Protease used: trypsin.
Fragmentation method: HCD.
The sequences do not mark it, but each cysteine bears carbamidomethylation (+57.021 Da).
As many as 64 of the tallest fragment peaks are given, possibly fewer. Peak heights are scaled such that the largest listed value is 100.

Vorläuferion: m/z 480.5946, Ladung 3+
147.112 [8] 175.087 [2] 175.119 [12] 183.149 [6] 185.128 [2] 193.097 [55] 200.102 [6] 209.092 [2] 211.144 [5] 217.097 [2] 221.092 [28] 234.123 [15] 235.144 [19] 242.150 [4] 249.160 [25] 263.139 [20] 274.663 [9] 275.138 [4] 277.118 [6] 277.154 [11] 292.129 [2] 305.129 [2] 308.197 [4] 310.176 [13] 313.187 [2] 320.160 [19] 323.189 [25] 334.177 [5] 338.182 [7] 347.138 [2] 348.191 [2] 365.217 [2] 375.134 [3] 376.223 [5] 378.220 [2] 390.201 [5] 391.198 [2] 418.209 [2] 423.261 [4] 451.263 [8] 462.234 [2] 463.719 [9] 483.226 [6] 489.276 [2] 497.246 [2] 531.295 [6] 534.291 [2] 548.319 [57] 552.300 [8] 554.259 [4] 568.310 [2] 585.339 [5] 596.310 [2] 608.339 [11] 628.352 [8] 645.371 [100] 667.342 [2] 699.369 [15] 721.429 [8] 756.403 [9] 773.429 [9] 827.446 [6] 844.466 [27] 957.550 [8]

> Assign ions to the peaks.
175.119 [y1], 183.149 [internal PL-CO], 185.128 [internal IA], 193.097 [a2], 200.102 [internal AQ], 211.144 [internal PL], 221.092 [b2], 235.144 [internal YV-CO], 249.160 [internal YI-CO], 263.139 [internal YV], 274.663 [y4^2+], 277.154 [internal YI], 308.197 [internal PPL], 313.187 [internal IAQ], 320.160 [b3], 323.189 [y5^2+], 338.182 [y2], 348.191 [internal YIA], 376.223 [internal VYI], 451.263 [y3], 483.226 [b4], 531.295 [y4-NH3], 548.319 [y4], 552.300 [y9-NH3^2+], 568.310 [a5], 596.310 [b5], 645.371 [y5], 667.342 [b6], 756.403 [y6-NH3], 773.429 [y6], 827.446 [y7-NH3], 844.466 [y7], 957.550 [y8]

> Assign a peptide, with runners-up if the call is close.
GYVYIAQPPLYR
Probability: 0.99

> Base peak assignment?
The ion observed at m/z 645.371 is y5. It represents the last 5 residues (PPLYR), charge 1+.